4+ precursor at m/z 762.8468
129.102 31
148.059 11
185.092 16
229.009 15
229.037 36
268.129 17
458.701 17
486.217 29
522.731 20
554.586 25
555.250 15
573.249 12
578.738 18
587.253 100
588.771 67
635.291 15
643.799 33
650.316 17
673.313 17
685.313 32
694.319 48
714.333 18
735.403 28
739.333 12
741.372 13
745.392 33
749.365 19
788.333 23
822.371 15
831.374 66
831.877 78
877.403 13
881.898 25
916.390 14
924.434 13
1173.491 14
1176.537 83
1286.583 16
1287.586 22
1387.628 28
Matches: {"KMEFHDQQELTPSTAEPSDQKEKESE": "90%"}
Explained intensity: 76%
Backbone bonds with an ion: 11 of 25
From protein: Microtubule-associated protein 2 (MAP2, P11137)
Position in protein: 158-183
Precursor neutral mass: 3047.358 Da
What each peak is: 587.253 b9^2 | 1176.537 y10 | 831.877 y15^2 isotope | 588.771 y10^2 | 831.374 y15^2 | 694.319 b11^2 | 643.799 b10^2 | 685.313 b11-18^2 | 486.217 internal-PSTAE | 1387.628 b11 | 881.898 y16^2 | 554.586 y15^3 | 788.333 b6 | 1287.586 y11-18 | 522.731 b8^2 | 749.365 y6 | 578.738 b9-17^2 | 673.313 b5 | 458.701 b7^2 | 185.092 internal-PS | 1286.583 b10 | 822.371 y15-18^2 | 1173.491 b9 | 916.390 b7 | 739.333 y13^2 | 148.059 y1

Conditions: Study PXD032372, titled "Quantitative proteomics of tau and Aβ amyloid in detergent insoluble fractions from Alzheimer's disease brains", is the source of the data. Biological source: Homo sapiens. Recorded for this sample: material: frontal cortex; clinical group: Alzheimer's disease. Protease: Lys-N. Which instrument and fragmentation? Orbitrap Eclipse and HCD.